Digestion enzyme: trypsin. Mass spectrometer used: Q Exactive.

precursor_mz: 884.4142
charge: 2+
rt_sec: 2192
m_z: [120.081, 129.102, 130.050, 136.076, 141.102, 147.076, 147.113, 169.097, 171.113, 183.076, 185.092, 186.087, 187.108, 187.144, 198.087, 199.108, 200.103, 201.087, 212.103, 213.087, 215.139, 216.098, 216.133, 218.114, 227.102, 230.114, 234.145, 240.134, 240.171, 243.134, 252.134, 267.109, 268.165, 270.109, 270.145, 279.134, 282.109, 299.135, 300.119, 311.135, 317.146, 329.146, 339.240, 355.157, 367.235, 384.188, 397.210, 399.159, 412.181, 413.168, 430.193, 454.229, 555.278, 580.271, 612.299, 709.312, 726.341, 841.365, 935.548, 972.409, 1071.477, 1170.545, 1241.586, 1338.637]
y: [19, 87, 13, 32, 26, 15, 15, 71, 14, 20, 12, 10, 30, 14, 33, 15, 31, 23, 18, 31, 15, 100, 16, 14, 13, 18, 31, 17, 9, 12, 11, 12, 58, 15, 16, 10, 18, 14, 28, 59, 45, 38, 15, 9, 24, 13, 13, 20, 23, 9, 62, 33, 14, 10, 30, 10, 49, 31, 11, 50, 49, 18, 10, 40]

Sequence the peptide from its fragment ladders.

The precursor at m/z 884.4142, charge 2+, has a neutral mass of 1766.814 Da.

Starting from water plus a proton (19.018), the y series reads from the C-terminus:
y1 147.113: +128.095 = K
y2 234.145: +87.032 = S
y3 397.210: +163.065 = Y
y4 454.229: +57.019 = G
y5 555.278: +101.049 = T
y6 612.299: +57.021 = G
y7 726.341: +114.042 = N
y8 841.365: +115.024 = D
y9 972.409: +131.044 = M
y10 1071.477: +99.068 = V
y11 1170.545: +99.068 = V
y12 1241.586: +71.041 = A
y13 1338.637: +97.051 = P
Spacing between the final y ion and MH+: 429.18 = an unresolved gap

b series, read from the N-terminus, beginning at a proton (1.007):
b2 201.087: +200.080 = a gap that could be A + E, or C + P
b3 329.146: +128.059 = Q
b4 430.193: +101.047 = T

Combined: [200.080]QTPAVVMDNGTGYSK. These steps give only the mass of each gap.

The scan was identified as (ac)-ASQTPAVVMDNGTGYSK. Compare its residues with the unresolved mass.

Gap 200.080 -> (ac)-AS (200.080)
Peptide mass: 1766.815 Da (calculated).

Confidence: very high
Peak assignments: 216.098 [int SQ]; 129.102 [y1-H2O]; 169.097 [int PA]; 430.193 [b4]; 311.135 [b3-H2O]; 268.165 [int PAV]; 972.409 [y9]; 726.341 [y7]; 1071.477 [y10]; 317.146 [int SQT]; 1338.637 [y13]; 329.146 [b3]; 198.087 [int SQ-H2O]; 454.229 [y4]; 136.076 [imm(Y)]; 841.365 [y8]; 234.145 [y2]; 612.299 [y6]; 141.102 [int PA-CO]; 367.235 [int PAVV]; 201.087 [b2]; 412.181 [b4-H2O]; 183.076 [b2-H2O]; 1170.545 [y11]; 212.103 [int QT-H2O]; 230.114 [int QT]; 270.145 [int TPA]; 216.133 [y2-H2O]; 199.108 [int TP]; 147.113 [y1]; 171.113 [int AV]; 299.135 [int SQT-H2O]; 555.278 [y5]; 397.210 [y3]; 252.134 [int TPA-H2O]; 580.271 [b6-H2O]; 709.312 [y7-NH3]; 1241.586 [y12]; 413.168 [b4-NH3]